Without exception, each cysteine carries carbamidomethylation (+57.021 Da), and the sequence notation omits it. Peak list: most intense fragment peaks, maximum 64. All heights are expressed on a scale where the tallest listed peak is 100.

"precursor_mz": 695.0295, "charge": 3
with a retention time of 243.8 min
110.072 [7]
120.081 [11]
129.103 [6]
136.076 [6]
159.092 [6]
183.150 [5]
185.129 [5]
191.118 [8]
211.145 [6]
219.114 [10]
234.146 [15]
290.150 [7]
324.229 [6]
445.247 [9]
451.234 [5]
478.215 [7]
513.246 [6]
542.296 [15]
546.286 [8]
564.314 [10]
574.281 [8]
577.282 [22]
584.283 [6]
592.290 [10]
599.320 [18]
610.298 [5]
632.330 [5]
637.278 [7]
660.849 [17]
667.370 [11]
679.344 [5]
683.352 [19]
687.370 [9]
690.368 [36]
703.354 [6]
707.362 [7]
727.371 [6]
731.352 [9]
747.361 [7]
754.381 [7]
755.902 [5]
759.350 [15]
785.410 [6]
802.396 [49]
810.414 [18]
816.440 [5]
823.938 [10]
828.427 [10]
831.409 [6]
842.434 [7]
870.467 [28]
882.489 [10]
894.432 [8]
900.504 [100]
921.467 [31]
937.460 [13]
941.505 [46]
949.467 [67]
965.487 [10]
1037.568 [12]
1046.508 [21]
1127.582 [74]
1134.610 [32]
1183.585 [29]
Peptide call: AFAFHLDFPHPIIVEDSK (99%)
Mods: none
Calculated monoisotopic mass: 2082.0575 Da
Share of listed intensity explained: 57%
Backbone bonds with an ion: 13 of 17
Source protein: CS domain protein (BN1205_059010, B9QQK5)
Order not fixed by the main ion series: A1-F2, P11-I12, E15-D16, S17-K18
What each peak is: 110.072 -> imm H, 120.081 -> imm F, 129.103 -> y1-H2O, 183.150 -> internal PI-CO, 191.118 -> a2, 211.145 -> internal PI, 219.114 -> b2, 234.146 -> y2, 290.150 -> b3, 324.229 -> internal PII, 478.215 -> y4, 513.246 -> internal FHLD, 546.286 -> a5, 574.281 -> b5, 577.282 -> y5, 592.290 -> b10++, 632.330 -> y11-H2O++, 667.370 -> internal PIIVED, 687.370 -> b6, 690.368 -> y6, 802.396 -> b7, 823.938 -> y14++, 882.489 -> y8-H2O, 900.504 -> y8, 921.467 -> a8, 949.467 -> b8, 1037.568 -> y9, 1046.508 -> b9, 1134.610 -> y10, 1183.585 -> b10

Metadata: Organisms in this study: Homo sapiens and Toxoplasma gondii RH. Sample details: strain: RH AP2XII-1 mAID / AP2XI-2 mAID; material: infected human foreskin fibroblast cells; genotype: AP2XII-1 and AP2XI-2 conditional double knockdown (auxin-inducible degron); treatment: indole-3-acetic acid (AP2 depletion); time: 48 h; medium: DMEM with 10% fetal bovine serum. Protease: trypsin. Tandem mass spectra were obtained on Q Exactive HF.